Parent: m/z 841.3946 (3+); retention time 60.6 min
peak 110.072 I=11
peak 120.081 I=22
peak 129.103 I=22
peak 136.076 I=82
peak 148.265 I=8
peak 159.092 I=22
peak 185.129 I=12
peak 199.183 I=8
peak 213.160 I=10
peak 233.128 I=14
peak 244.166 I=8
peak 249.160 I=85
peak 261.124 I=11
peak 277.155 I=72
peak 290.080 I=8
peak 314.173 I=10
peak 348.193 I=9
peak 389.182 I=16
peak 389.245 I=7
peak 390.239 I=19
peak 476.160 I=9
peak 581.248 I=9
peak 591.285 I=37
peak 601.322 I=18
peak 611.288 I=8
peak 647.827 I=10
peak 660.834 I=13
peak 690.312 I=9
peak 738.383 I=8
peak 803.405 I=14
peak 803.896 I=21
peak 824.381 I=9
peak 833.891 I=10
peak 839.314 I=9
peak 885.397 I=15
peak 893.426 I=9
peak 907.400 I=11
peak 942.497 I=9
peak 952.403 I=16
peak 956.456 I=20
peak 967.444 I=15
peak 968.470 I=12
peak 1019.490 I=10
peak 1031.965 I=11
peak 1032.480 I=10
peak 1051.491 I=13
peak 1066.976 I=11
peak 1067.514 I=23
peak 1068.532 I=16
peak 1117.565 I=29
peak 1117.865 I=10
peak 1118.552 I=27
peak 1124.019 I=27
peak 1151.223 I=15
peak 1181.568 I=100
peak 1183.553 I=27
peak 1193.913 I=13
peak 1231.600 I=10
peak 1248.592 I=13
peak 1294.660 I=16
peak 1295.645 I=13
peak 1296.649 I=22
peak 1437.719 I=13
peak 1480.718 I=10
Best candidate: YLLAEYC(+57.02)EWLPQAM(+15.99)HPDIEK
Confidence: confident
Alternative assignments: none
Molecular formula: C115H168N26O34S2; Calculated monoisotopic mass: 2521.1658 Da; Intensity explained: 55%; Backbone bonds with an ion: 10 of 19; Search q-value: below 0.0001; Protein match: Probable ATP-dependent RNA helicase DHX37 (DHX37, Q8IY37); Species: Homo sapiens; Order not shown by the fragments: Y1-L2, A4-E8, P11-Q12, A13-M14, P16-D17, E19-K20
Annotated peaks: 110.072 -> imm H, 129.103 -> y1-H2O, 136.076 -> imm Y, 159.092 -> imm W, 185.129 -> internal-LA, 249.160 -> a2, 277.155 -> b2, 290.080 -> internal-C(+57.02)E, 314.173 -> internal-LAE, 389.245 -> y3, 390.239 -> b3, 476.160 -> internal-C(+57.02)EW, 581.248 -> internal-PQAM(+15.99)H, 591.285 -> y10^2, 601.322 -> y5, 647.827 -> y11^2, 738.383 -> y6, 956.456 -> y8, 1066.976 -> y17^2, 1117.565 -> y10-CH4SO, 1124.019 -> b18^2, 1181.568 -> y10, 1294.660 -> y11, 1480.718 -> y12

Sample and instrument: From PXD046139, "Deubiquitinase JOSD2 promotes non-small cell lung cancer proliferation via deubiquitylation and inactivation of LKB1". The biological source of the sample is Homo sapiens. Sample details: material: cell lysate affinity pull-down. Protease for the digest: trypsin. The measurements used Q Exactive Plus as the mass spectrometer and HCD for fragmentation.